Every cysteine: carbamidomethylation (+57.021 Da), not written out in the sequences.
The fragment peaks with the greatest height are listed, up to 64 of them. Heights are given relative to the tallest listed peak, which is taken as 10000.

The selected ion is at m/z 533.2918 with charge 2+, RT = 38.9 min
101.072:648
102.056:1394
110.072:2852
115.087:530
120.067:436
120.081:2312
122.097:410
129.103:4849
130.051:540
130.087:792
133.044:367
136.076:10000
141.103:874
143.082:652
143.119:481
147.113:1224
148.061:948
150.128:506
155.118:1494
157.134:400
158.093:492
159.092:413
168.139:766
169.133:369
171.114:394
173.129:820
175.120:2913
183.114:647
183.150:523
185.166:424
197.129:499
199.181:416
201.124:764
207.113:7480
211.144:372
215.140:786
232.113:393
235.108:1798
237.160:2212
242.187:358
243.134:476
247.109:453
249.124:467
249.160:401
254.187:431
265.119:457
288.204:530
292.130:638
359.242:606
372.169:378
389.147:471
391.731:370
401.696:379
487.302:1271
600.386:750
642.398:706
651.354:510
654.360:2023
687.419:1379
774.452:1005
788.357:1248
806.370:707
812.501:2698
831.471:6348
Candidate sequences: {"AYGSSIQALR": "99%"}
Monoisotopic mass: 1064.5615 Da; Precursor mass error: +7.1 ppm; Intensity explained: 48%; Backbone bonds with an ion: 8 of 9; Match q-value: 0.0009; From protein: Spectrin alpha chain, non-erythrocytic 1 (SPTAN1, Q13813); Precursor neutral mass: 1064.569 Da; Termini: one end was not made by the enzyme
Interpreted peaks: Imm-Q (101.072); Imm-Y (136.076); y1-NH3 (158.093); int SI-CO (173.129); y1 (175.120); int SI-H2O (183.114); int SI (201.124); a2 (207.113); b2 (235.108); y2 (288.204); b3 (292.130); y3 (359.242); y4 (487.302); y5 (600.386); y6 (687.419); y7 (774.452); y8 (831.471)

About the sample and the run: Sample origin: Homo sapiens. The sample: strain: SK-MEL-103; material: cells; treatment: bait: FLAG-S-NRAS Q61R; extract: tandem affinity purification (anti-FLAG then S-protein). The digesting enzyme was trypsin. The mass spectrometer used was Q Exactive, with HCD as the fragmentation method.